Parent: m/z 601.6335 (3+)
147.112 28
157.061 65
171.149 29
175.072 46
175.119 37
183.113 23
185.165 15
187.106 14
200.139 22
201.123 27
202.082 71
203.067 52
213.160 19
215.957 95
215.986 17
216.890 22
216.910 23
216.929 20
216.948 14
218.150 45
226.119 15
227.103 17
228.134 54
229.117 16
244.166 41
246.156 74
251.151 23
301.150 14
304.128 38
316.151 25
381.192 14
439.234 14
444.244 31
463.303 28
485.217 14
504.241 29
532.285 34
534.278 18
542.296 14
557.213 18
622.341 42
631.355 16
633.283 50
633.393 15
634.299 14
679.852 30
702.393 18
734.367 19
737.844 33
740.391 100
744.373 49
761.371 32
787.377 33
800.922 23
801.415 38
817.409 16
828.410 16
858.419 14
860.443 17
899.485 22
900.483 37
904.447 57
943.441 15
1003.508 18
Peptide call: SDLEDQRVVKEEEAR [0.99]
Chemical formula: C73H123N23O30
Matched intensity: 29%
Bond coverage: 11 of 14
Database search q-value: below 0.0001
Source protein: small monomeric GTPase (RAB27A, A6QLB1)
Location: 135-149
Protein's organism: Bos taurus
Measured neutral mass: 1801.879 Da
Residues the ladder does not order: Q6-V8
Fragment assignments: y1 (175.119), y2 (246.156), y4 (504.241), y5 (633.283), y6 (761.371), y6^2 (381.192), y7 (860.443), y10^2 (622.341), y11^2 (679.852), y12^2 (744.373), y13^2 (800.922), y13^3 (534.278), y14^2 (858.419), b2 (203.067), b3 (316.151), b8 (943.441), a2 (175.072)

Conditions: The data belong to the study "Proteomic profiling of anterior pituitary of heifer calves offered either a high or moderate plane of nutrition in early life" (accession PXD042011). The biological source of the sample is Bos taurus. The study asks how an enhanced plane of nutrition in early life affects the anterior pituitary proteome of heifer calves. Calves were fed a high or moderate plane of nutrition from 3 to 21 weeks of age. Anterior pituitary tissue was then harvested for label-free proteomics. Experimental condition: material: anterior pituitary; time: 21 weeks of age. Proteins were subjected to digestion with trypsin. Run on Q Exactive HF, fragmented with HCD.